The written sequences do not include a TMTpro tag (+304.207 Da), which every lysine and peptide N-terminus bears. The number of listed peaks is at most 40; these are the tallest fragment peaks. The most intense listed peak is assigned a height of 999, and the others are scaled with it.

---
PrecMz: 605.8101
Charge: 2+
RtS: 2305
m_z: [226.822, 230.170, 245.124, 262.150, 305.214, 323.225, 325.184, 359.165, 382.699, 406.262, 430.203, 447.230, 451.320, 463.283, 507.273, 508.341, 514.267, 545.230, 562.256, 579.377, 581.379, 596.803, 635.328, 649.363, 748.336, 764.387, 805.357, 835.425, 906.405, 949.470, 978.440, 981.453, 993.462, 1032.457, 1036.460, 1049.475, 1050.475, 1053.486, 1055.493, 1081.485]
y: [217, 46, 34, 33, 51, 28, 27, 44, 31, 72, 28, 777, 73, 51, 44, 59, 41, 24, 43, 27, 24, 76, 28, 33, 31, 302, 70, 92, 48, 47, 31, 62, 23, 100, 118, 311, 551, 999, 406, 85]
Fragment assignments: 262.150: y2 +SR, 447.230: y4 +AN, 562.256: y5 +D, 748.336: y6 +W, 805.357: y7 +G, 406.262: b1 +T, 463.283: b2 +G, 649.363: b3 +W, 764.387: b4 +D, 835.425: b5 +A, 949.470: b6 +N, 245.124: y2-NH3, 359.165: y3-NH3, 430.203: y4-NH3, 545.230: y5-NH3, 596.803: prec-H2O++, 305.214: intact tag
Possible identities: {"TGWDANSR": "very strong, 99%"}
Share of listed intensity explained: 35%
Bonds covered: 6 of 7
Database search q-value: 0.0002
Taxon: Bdellovibrio bacteriovorus
Measured neutral mass: 1209.606 Da

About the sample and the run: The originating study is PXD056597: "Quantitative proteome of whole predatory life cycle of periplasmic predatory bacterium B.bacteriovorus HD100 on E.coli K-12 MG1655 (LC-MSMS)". Organism: Bdellovibrio bacteriovorus HD100. The sample: strain: HD100 and K-12 MG1655; material: cell pellet; genotype: wild type; medium: Ca/HEPES buffer. Proteins were cut into peptides with trypsin. Acquired on Orbitrap Fusion Lumos.